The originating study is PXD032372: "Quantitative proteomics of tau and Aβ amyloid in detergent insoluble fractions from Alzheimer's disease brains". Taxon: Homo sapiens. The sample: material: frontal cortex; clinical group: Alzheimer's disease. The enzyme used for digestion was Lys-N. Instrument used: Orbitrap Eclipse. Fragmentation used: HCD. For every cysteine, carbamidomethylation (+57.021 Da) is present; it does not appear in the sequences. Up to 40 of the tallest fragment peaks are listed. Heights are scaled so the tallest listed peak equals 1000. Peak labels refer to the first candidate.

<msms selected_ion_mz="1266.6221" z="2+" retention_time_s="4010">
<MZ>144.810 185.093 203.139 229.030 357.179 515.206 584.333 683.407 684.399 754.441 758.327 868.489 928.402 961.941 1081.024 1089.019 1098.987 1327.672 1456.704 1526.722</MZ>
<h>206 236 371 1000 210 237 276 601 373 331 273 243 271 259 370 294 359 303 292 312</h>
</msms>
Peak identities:
* 203.14 = y2+
* 584.33 = b5+
* 683.41 = b6+
* 754.44 = b7+
* 868.49 = b8+
* 1526.72 = b14+
Rank 1: KLVQDVANNTNEEAGDGTTTATVLA (90%)
Mods: none
Chemical formula: C104H174N30O43
Protein's organism: Homo sapiens
Termini: one end was not made by the enzyme